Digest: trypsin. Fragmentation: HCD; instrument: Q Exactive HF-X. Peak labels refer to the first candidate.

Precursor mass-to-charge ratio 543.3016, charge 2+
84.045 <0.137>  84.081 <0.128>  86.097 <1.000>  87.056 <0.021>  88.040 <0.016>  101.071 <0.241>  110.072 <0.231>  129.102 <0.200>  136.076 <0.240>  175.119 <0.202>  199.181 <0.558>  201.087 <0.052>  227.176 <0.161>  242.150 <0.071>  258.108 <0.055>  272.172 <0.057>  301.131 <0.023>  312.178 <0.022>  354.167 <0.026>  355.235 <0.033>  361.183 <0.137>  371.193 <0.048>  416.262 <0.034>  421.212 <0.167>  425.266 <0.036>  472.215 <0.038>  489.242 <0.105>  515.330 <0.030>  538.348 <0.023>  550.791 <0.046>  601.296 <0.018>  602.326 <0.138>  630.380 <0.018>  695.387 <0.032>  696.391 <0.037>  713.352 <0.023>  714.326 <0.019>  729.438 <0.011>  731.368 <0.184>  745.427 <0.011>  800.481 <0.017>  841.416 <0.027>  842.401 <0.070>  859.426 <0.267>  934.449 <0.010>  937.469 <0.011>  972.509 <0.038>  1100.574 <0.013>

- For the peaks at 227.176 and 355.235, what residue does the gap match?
  The two peaks differ by 128.059; this matches glutamine (Q), residue mass 128.059.

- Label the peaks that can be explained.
  84.045: immonium E-H2O | 86.097: immonium L/I | 101.071: immonium Q | 175.119: y1 | 199.181: a2 | 227.176: b2 | 242.150: internal LQ | 258.108: internal QE | 355.235: b3 | 361.183: y3 | 371.193: internal LQE | 421.212: y7-H2O++ | 472.215: y4-NH3 | 489.242: y4 | 602.326: y5 | 713.352: y6-H2O | 731.368: y6 | 841.416: y7-H2O | 842.401: y7-NH3 | 859.426: y7 | 972.509: y8

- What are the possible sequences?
  LLQELQGER
P(correct): 0.99

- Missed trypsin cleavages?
  No.

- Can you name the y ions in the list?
  y1, y3, y4, y5, y6, y7 and y8.